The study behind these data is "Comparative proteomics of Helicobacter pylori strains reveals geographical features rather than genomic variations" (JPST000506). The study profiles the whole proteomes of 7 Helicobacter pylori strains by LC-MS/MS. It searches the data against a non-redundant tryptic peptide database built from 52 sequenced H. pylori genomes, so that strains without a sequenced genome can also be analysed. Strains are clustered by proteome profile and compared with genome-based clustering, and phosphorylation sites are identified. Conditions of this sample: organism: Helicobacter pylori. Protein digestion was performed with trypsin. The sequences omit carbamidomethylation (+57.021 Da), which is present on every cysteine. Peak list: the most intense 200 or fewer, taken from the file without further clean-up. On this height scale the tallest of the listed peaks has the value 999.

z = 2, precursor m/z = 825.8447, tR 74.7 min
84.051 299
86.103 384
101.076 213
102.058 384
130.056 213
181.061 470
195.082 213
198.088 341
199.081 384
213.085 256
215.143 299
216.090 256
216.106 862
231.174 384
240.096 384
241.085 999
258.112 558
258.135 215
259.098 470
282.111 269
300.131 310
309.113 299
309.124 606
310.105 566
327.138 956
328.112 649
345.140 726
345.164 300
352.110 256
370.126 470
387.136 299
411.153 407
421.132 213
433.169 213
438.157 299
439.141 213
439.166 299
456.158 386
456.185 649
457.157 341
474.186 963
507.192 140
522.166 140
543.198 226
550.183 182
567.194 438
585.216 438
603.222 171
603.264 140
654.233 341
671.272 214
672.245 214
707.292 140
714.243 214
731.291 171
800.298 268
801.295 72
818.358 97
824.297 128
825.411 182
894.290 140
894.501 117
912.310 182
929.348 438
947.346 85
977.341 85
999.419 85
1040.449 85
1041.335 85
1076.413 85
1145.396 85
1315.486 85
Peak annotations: y2 (231.174) | b3-NH3 (328.112) | b3 (345.140) | b4 (474.186) | b5-H2O (585.216) | b5 (603.222) | b6-H2O (672.245) | b7-H2O (800.298) | b7-H2O iso1 (801.295) | b8-H2O (929.348) | b8 (947.346) | b9 (1076.413)
Putative IDs:
#1 ESQEESQEESQELV: 0.90
Modifications: none
Error: -9.4 ppm
Share of listed intensity explained: 20%
Backbone bonds with an ion: 6 of 13
From protein: C4-type zinc ribbon domain-containing protein (HGK51_04675, A0ABD7CCL2)
Residues: 245-258
Observed mass: 1649.675 Da
Order not fixed by the main ion series: E1-Q3, S6-E8, S10-E12, L13-V14